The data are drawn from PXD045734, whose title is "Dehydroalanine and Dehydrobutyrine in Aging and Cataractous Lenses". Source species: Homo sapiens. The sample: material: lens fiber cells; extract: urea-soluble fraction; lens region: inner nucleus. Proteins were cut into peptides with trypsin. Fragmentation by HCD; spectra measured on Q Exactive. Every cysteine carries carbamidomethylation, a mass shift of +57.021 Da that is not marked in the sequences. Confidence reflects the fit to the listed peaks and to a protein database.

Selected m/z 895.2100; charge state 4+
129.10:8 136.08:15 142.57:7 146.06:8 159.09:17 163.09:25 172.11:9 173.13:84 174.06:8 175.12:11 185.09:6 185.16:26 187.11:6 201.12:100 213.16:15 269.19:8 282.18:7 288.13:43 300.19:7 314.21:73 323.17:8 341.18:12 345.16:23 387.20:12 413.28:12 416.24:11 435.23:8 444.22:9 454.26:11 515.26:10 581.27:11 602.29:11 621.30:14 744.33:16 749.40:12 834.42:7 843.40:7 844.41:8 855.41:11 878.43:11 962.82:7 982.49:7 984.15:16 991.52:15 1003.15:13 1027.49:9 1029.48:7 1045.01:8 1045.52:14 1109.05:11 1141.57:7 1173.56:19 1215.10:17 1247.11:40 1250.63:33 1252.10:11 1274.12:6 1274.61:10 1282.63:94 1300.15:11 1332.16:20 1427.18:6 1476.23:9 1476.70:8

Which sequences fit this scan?
SIIVSAGPW[Trp->Kynurenin]VAFEQSNFRGEM[Oxidation]FILEKGEYPR (prob. 85%)

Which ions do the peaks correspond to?
136.08 = immonium Y, 159.09 = immonium W, 173.13 = a2, 175.12 = y1, 185.16 = int. IV-CO, 187.11 = int. VS, 201.12 = b2, 213.16 = int. IV, 282.18 = int. IVS-H2O, 288.13 = int. PW[Trp->Kynurenin], 300.19 = int. IVS, 314.21 = b3, 345.16 = int. GPW[Trp->Kynurenin], 387.20 = int. PW[Trp->Kynurenin]V, 413.28 = b4, 435.23 = y3, 444.22 = int. GPW[Trp->Kynurenin]V, 621.30 = y5, 749.40 = y6, 855.41 = y21³⁺, 878.43 = y7, 984.15 = y24³⁺, 991.52 = y8, 1003.15 = y25³⁺, 1045.01 = y17²⁺, 1045.52 = y17²⁺ M+1, 1109.05 = y18²⁺, 1141.57 = y19-CH4SO²⁺, 1173.56 = y19²⁺, 1215.10 = y20-CH4SO²⁺, 1247.11 = y20²⁺, 1250.63 = y21-CH4SO²⁺, 1274.12 = y21-NH3²⁺, 1274.61 = y21-NH3²⁺ M+1, 1282.63 = y21²⁺, 1300.15 = y22-CH4SO²⁺, 1332.16 = y22²⁺, 1427.18 = y23²⁺